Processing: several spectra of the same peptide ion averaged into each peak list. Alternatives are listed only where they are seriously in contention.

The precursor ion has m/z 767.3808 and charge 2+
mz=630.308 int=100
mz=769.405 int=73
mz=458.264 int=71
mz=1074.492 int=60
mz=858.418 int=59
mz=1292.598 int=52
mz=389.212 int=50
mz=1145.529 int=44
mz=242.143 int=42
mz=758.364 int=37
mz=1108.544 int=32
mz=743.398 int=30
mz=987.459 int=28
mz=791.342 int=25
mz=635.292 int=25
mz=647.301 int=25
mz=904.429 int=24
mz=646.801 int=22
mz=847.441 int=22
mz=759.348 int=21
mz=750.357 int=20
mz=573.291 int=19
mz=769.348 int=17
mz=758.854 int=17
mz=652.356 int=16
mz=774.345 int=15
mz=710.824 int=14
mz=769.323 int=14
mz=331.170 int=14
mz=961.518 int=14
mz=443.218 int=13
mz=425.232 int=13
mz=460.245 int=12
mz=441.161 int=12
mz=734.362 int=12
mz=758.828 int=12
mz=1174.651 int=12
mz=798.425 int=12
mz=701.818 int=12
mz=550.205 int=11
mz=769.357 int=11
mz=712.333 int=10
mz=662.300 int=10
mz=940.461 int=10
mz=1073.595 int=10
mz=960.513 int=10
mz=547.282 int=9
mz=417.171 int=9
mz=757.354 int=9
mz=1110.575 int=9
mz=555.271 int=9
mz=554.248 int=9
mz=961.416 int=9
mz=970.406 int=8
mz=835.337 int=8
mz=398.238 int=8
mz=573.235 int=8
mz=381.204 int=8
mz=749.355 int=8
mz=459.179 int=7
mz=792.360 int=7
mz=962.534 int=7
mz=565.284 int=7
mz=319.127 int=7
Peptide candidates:
* LQFASEDIGDPSVR (very strong)
Modified residues: none | Formula: C66H104N18O24 | Residues whose order the peaks leave open: P11-R14
Explained peaks: 630.308 -> y6; 458.264 -> y4; 1074.492 -> y10; 858.418 -> y8; 1292.598 -> y12; 389.212 -> b3; 1145.529 -> y11; 242.143 -> b2; 758.364 -> precursor-H2O++; 743.398 -> y7; 987.459 -> y9; 791.342 -> b7; 647.301 -> y12++ iso1; 904.429 -> b8; 646.801 -> y12++; 759.348 -> precursor-NH3++ iso1; 573.291 -> y5; 758.854 -> precursor-NH3++; 710.824 -> y13++; 443.218 -> b4-NH3; 460.245 -> b4; 701.818 -> y13-H2O++; 547.282 -> b5; 555.271 -> y5-H2O

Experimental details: Sample species: Zea mays. The fragmentation method was CID.